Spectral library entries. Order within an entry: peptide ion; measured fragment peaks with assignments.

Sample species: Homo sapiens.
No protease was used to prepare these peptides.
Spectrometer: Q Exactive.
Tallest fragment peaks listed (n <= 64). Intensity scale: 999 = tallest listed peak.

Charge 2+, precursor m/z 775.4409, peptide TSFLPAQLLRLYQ
120.079	105	imm F
129.102	53	?
136.076	22	imm Y
141.102	12	int(PA-CO)
147.076	30	y1
169.097	22	int(PA)
185.935	10	?
189.086	16	b2
205.946	10	?
224.183	11	?
245.128	12	?
286.176	45	?
297.155	13	int(PAQ)
299.180	12	?
310.139	14	y2
311.062	13	?
318.145	231	b3-H2O
336.155	135	b3
373.316	14	?
400.936	14	?
449.242	14	b4
484.086	15	?
541.270	16	?
579.322	27	y4
692.410	43	y5
805.491	33	y6
845.012	20	?
933.555	50	y7
934.570	22	?
955.564	23	?
1004.594	37	y8
1101.642	999	y9
1214.708	38	y10
Chance of being right: 99%

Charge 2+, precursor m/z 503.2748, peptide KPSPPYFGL
120.073	110	?
129.102	36	?
132.102	409	y1
136.076	35	imm Y
141.102	37	?
143.118	144	?
157.097	34	?
171.113	36	y2-H2O
185.092	33	?
189.123	320	y2
205.098	63	?
219.134	27	?
226.155	81	b2
233.129	26	?
254.150	35	b5²⁺
261.123	30	?
299.062	112	?
333.103	39	?
336.192	74	y3
358.177	40	int(PPY)
410.240	64	b4
415.036	44	?
486.273	41	?
505.245	31	int(PPYF)
536.165	25	?
555.291	69	?
583.324	75	?
605.222	33	?
608.357	64	?
633.216	149	?
633.339	110	?
642.363	38	a6
652.345	57	b6-H2O
662.279	91	?
670.355	657	b6
672.453	34	?
673.443	74	?
689.337	31	?
690.269	347	?
693.363	95	y6
718.305	37	?
727.377	27	?
730.390	83	?
733.312	62	?
745.437	25	?
746.295	47	?
755.426	92	?
759.415	48	?
761.311	999	?
773.426	65	?
787.409	55	?
789.430	70	a7
799.407	37	b7-H2O
803.469	28	?
817.424	447	b7
820.438	27	?
835.506	51	?
836.506	267	?
846.391	53	?
856.411	28	?
874.419	584	?
917.486	40	?
930.471	28	?
933.563	191	?
Chance of being right: 99%

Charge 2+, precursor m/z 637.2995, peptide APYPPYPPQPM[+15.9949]
120.079	82	?
129.103	134	?
132.102	118	?
136.076	247	imm Y
166.053	127	y1
166.086	42	?
173.129	59	?
199.108	94	y2-CH4SO
201.123	42	?
212.139	35	?
223.108	47	?
231.170	60	?
242.078	34	?
260.087	54	?
263.106	999	y2
323.172	67	int(PPQ)
333.119	45	?
345.104	51	?
358.177	65	int(PYP)
362.195	34	?
368.204	44	?
404.198	33	?
416.158	59	?
429.211	59	b4
455.731	58	?
462.719	49	?
497.265	47	?
504.243	40	?
507.752	39	?
521.273	51	y5-CH4SO
523.208	357	?
526.267	45	b5
551.258	110	?
564.328	34	?
569.309	73	?
581.351	41	?
585.271	111	y5
592.321	41	?
604.860	77	?
609.347	328	?
619.405	38	?
620.313	75	?
622.294	315	?
629.315	50	?
661.338	151	a6
680.339	189	int(PPYPPQ)
689.329	357	b6
723.387	239	?
735.379	314	?
740.416	178	?
751.376	42	?
850.408	344	?
900.459	127	?
924.431	55	?
941.462	321	?
983.499	123	a9
1011.497	368	b9
1013.477	68	?
1014.500	147	?
1024.502	604	?
1026.486	75	?
1042.503	367	?
1113.580	75	?
1141.578	59	?
Chance of being right: 99%

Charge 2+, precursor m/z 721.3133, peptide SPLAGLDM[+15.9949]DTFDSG
120.079	999	imm F
124.475	65	?
132.101	93	?
133.686	75	?
145.061	101	y2-H2O
157.097	112	a2
163.071	663	y2
168.085	67	?
175.072	187	int(DS-CO)
185.092	189	b2
192.652	78	?
199.484	70	?
203.067	456	int(DS)
213.160	99	?
215.139	341	?
221.128	113	?
226.121	81	?
227.176	188	?
260.088	267	y3-H2O
263.104	285	int(FD)
263.140	319	?
278.099	186	y3
283.141	117	?
298.177	423	b3
369.214	275	b4
376.224	417	?
398.204	305	?
407.157	122	y4-H2O
426.235	137	b5
456.207	106	?
461.132	126	?
476.250	140	?
486.233	134	?
491.204	192	?
509.734	14	?
511.323	200	a6
539.325	223	b6
631.238	139	?
654.347	230	b7
702.386	118	?
801.376	155	b8
866.518	485	?
916.411	367	b9
953.457	140	b10-CH4SO
999.426	273	?
1017.458	797	b10
Chance of being right: 99%

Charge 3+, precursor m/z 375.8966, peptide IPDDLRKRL
205.118	10	?
328.113	25	int(PDD)
357.068	15	?
497.794	12	b8²⁺
532.254	14	?
572.399	32	y4
633.298	21	?
668.453	10	y5-NH3
685.483	202	y5
687.425	18	?
781.479	30	?
783.480	15	y6-NH3
800.509	80	y6
802.455	12	?
809.474	39	?
881.486	22	?
894.565	54	?
898.514	14	y7-NH3
899.505	230	?
915.539	82	y7
922.560	44	?
940.516	42	?
948.549	31	?
968.416	13	?
981.598	36	?
991.580	49	?
995.564	73	y8-NH3
1009.592	45	?
1012.590	999	y8
1037.571	61	?
1039.453	31	?
Chance of being right: 99%

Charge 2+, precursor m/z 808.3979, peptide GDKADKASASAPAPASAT
120.065	16	y1
129.102	21	?
141.102	29	int(AP-CO)
159.076	30	int(AS)
169.097	80	int(AP)
238.119	59	int(SAP-H2O)
240.134	15	int(APA)
256.129	86	int(SAP)
260.123	38	y3-H2O
278.135	19	y3
299.172	14	?
309.156	91	?
327.167	113	int(ASAP)
337.186	41	int(APAP)
372.186	19	b4
384.224	18	?
424.222	14	int(PAPAS)
428.214	68	y5-H2O
446.225	539	y5
477.247	23	?
487.214	46	b5
495.257	30	int(PAPASA)
517.260	26	y6
571.795	30	?
596.308	17	y7-H2O
598.797	20	?
614.315	236	y7
665.328	15	?
668.334	24	b7-H2O
670.336	17	?
685.346	60	y8
772.379	19	y9
773.379	43	b8
783.404	16	?
826.413	20	b9-H2O
844.411	95	b9
854.436	14	?
870.429	17	?
913.446	21	?
931.448	94	b10
966.463	17	?
984.475	102	b11-H2O
998.526	22	?
1002.485	443	b11
1012.491	15	?
1028.495	35	?
1073.516	19	?
1099.535	96	b12
1125.547	14	?
1142.573	35	a13
1152.561	131	b13-H2O
1167.660	39	?
1170.577	999	b13
1257.617	33	?
1267.629	60	b14
1292.650	21	?
1310.649	80	?
1320.656	34	b15-H2O
1338.665	198	b15
1407.676	129	b16-H2O
1425.697	142	b16
1478.718	107	b17-H2O
1496.735	142	b17
1597.771	102	?
Chance of being right: 99%